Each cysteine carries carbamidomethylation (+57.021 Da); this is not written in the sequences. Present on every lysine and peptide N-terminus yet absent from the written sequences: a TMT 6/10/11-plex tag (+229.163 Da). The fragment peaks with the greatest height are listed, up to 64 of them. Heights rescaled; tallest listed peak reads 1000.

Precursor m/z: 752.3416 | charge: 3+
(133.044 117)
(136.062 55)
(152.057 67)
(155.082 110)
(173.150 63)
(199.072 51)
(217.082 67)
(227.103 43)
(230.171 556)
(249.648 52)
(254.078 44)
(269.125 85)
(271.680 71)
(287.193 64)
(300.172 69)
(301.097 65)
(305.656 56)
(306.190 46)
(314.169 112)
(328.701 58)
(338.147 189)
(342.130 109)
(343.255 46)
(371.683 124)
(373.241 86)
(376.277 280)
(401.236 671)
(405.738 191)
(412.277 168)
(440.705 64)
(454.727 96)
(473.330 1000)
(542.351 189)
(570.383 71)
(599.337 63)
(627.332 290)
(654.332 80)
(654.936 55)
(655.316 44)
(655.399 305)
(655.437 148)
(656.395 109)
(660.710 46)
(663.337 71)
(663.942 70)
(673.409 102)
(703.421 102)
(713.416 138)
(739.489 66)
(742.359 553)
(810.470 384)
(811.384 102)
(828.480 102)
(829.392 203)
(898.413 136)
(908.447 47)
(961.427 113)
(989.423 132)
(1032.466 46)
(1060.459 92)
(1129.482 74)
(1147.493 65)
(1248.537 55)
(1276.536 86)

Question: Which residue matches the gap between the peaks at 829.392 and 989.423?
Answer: The gap equals 160.031 and corresponds to cysteine (C) with carbamidomethylation, which has a residue mass of 160.031.

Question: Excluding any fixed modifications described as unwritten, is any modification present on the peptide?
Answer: Yes, the following: phosphorylation on S15.

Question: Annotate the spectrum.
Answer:
133.04	Imm-C(cam)
155.08	int PG
199.07	int SE-H2O
217.08	int SE
227.10	int PE
230.17	tag ion
269.13	int PGN
271.68	y3-H3PO4++
287.19	b1
328.70	y4-H3PO4++
342.13	int PED
373.24	a2
376.28	y1
401.24	b2
405.74	y6-H3PO4++
454.73	y6++
473.33	y2
542.35	y3-H3PO4
599.34	a4
627.33	b4
656.40	y4-H3PO4
713.42	y5-H3PO4
742.36	b5
810.47	y6-H3PO4
829.39	b6
908.45	y6
961.43	a7
989.42	b7
1032.47	a8
1060.46	b8
1129.48	b9-H2O
1147.49	b9
1248.54	a10
1276.54	b10

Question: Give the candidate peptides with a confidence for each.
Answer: {"GNPEDSCASEAPGNS[+79.9663]PK": "near certain"}

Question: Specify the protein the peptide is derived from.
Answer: Cystin-1 (Cys1, Q8R4T1), residues 102 to 118.

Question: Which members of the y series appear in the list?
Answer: y1, y2 and y6.

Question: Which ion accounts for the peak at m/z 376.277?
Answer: What appears at m/z 376.277 is y1, namely the last residue (K), charge 1+.

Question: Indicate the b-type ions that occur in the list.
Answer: b1, b2, b4, b5, b6, b7, b8, b9 and b10.